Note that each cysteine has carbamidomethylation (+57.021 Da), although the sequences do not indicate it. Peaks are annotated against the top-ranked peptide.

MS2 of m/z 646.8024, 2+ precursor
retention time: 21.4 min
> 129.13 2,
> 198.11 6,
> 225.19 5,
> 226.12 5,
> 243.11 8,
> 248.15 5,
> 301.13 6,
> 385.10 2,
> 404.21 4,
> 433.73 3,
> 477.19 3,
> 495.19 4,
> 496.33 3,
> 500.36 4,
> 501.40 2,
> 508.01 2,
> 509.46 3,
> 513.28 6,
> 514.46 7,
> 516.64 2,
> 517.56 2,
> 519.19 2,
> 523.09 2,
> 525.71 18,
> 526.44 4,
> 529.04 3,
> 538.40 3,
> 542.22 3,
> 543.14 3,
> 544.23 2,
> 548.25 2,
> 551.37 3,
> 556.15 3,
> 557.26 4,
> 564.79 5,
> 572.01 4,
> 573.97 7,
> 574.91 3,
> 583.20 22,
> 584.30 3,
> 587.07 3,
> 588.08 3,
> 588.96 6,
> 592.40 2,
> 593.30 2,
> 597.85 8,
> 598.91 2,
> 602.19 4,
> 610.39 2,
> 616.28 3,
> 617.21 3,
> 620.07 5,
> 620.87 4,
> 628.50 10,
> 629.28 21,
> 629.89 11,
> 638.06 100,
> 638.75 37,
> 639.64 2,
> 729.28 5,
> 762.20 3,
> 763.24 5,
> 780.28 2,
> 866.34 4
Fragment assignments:
y2 248.15
y4 513.28
y5 628.50
y6 729.28
y7 866.34
y9^2 525.71
y10^2 583.20
b2 243.11
b7 780.28
y1-H2O 129.13
b2-H2O 225.19
b2-NH3 226.12
p-H2O^2 638.06
p-NH3^2 638.75
Sequences that fit:
- QNPSHTDQHTK (0.99)
PTMs: none
Calculated monoisotopic mass: 1291.5905 Da
Explained intensity: 54%
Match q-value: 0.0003
Residues whose order the peaks leave open: P3-S4, Q8-H9, T10-K11

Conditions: Digestion was done with trypsin. The data were collected using HCD fragmentation. Fragment m/z values are accurate only to about 0.5.